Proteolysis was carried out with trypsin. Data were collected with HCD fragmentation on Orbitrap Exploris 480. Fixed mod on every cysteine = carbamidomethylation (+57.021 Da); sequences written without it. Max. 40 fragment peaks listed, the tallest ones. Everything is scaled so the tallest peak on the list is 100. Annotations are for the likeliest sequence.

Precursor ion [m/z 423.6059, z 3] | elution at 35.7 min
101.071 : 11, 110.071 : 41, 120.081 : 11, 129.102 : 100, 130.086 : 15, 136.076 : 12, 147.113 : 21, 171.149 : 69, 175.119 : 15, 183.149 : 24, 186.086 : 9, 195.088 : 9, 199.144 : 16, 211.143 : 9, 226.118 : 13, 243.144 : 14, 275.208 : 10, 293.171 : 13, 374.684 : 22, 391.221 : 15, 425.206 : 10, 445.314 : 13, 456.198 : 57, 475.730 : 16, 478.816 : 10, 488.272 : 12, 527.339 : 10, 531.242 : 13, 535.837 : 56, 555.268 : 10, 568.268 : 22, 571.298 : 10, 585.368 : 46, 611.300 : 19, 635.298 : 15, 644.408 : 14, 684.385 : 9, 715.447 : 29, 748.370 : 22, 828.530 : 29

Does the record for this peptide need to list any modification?
No.

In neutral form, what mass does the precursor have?
1267.796 Da, obtained as 3 × (m/z − 1.00728).

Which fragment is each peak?
129.102 → y1-H2O
171.149 → a2
535.837 → y10++
585.368 → y11++
715.447 → y7
828.530 → y8
147.113 → y1
199.144 → b2
130.086 → y1-NH3
644.408 → y6
445.314 → y4
101.071 → immonium Q
478.816 → y9++
275.208 → y2

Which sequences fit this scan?
VVNKLAAQGIKK
Probability: 0.99

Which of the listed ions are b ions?
b2.

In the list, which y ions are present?
y1, y2, y4, y6, y7, y8, y9, y10 and y11.